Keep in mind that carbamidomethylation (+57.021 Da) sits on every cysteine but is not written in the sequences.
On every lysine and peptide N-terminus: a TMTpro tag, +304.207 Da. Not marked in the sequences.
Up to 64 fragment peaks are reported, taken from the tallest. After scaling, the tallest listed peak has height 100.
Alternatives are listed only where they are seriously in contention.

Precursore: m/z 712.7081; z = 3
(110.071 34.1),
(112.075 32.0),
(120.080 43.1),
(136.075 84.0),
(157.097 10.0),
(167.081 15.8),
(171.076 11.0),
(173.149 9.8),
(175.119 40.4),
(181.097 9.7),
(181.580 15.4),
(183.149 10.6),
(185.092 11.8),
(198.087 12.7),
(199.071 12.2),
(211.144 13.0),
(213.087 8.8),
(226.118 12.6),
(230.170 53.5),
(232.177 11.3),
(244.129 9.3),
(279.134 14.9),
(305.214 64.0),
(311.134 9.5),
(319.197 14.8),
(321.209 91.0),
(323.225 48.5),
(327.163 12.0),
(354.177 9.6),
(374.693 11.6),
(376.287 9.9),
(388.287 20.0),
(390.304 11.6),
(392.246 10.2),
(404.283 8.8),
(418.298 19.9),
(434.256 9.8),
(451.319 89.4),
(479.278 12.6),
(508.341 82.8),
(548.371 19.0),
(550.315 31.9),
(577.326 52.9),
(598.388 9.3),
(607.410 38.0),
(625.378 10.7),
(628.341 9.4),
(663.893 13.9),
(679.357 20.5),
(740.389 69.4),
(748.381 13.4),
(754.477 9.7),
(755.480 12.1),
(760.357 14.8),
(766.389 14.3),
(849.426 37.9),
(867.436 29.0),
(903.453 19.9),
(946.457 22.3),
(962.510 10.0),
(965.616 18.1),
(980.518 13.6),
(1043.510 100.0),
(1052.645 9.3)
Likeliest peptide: SSAESTLLPSVAEQQER
Confidence: 0.99
Theoretical neutral mass: 2135.1031 Da; Error: -0.3 ppm; Cleavages seen: 11 of 16; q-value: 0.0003; Protein: Transcription termination factor 3, mitochondrial (Mterf3, Q8R3J4); Location: 79-95; Taxon: Mus musculus
Matched peaks:
(110.071 34.1) ?,
(112.075 32.0) ?,
(120.080 43.1) ?,
(136.075 84.0) ?,
(157.097 10.0) ?,
(167.081 15.8) ?,
(171.076 11.0) ?,
(173.149 9.8) ?,
(175.119 40.4) y1,
(181.097 9.7) ?,
(181.580 15.4) ?,
(183.149 10.6) ?,
(185.092 11.8) ?,
(198.087 12.7) ?,
(199.071 12.2) ?,
(211.144 13.0) ?,
(213.087 8.8) ?,
(226.118 12.6) ?,
(230.170 53.5) ?,
(232.177 11.3) ?,
(244.129 9.3) ?,
(279.134 14.9) ?,
(305.214 64.0) tag ion,
(311.134 9.5) ?,
(319.197 14.8) ?,
(321.209 91.0) ?,
(323.225 48.5) ?,
(327.163 12.0) ?,
(354.177 9.6) ?,
(374.693 11.6) ?,
(376.287 9.9) ?,
(388.287 20.0) ?,
(390.304 11.6) ?,
(392.246 10.2) b1,
(404.283 8.8) ?,
(418.298 19.9) ?,
(434.256 9.8) ?,
(451.319 89.4) ?,
(479.278 12.6) b2,
(508.341 82.8) ?,
(548.371 19.0) ?,
(550.315 31.9) b3,
(577.326 52.9) ?,
(598.388 9.3) ?,
(607.410 38.0) ?,
(625.378 10.7) ?,
(628.341 9.4) ?,
(663.893 13.9) ?,
(679.357 20.5) b4,
(740.389 69.4) ?,
(748.381 13.4) b5-H2O,
(754.477 9.7) ?,
(755.480 12.1) ?,
(760.357 14.8) y6,
(766.389 14.3) b5,
(849.426 37.9) b6-H2O,
(867.436 29.0) b6,
(903.453 19.9) ?,
(946.457 22.3) y8,
(962.510 10.0) b7-H2O,
(965.616 18.1) ?,
(980.518 13.6) b7,
(1043.510 100.0) y9,
(1052.645 9.3) ?

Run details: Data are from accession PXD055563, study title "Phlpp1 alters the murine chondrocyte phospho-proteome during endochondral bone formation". Organism: Mus musculus. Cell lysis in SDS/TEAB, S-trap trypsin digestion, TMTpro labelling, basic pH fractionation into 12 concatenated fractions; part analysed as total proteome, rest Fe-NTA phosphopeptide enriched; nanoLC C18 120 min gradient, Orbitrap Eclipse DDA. Conditions of this sample: material: chondrocytes; extract: total protein (unenriched); fraction: 06. enzyme=trypsin.